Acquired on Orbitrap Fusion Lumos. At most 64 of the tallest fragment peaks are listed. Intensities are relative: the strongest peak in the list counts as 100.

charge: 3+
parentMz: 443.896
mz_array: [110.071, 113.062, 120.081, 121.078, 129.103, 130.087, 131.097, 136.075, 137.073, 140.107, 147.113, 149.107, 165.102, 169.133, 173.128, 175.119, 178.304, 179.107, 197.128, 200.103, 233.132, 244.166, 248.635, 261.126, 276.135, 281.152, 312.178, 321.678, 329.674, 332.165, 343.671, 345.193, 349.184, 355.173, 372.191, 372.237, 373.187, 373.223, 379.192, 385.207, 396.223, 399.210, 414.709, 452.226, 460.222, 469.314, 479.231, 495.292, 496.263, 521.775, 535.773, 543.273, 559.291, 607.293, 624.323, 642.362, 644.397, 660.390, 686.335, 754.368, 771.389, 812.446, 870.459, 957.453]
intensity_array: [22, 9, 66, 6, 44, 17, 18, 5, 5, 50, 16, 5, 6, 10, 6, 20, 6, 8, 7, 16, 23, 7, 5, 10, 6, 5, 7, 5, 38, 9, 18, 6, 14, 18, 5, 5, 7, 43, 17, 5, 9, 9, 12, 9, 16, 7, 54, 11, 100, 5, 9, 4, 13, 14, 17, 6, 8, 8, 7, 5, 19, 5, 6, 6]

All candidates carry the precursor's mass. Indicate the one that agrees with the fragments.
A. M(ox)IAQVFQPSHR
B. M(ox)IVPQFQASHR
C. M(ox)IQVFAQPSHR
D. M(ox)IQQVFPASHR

Answer: A
Matched b and y ions per candidate: 12 for A, 6 for B, 8 for C and 5 for D.

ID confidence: 0.99
What each peak is:
y4 496.26
F immonium 120.08
y4-NH3 479.23
a2 233.13
H immonium 110.07
y1 175.12
y6 771.39
y5 624.32
b4 460.22
int(AQ) 200.10
y5-NH3 607.29
b5 559.29
b5-CH4SO 495.29
b2 261.13
b3 332.17
y3 399.21
b4-CH4SO 396.22
b2-CH4SO 197.13
y2 312.18
int(FQP) 373.19
y7 870.46
b6-CH4SO 642.36
int(FQ) 276.14
y4++ 248.64
y6-NH3 754.37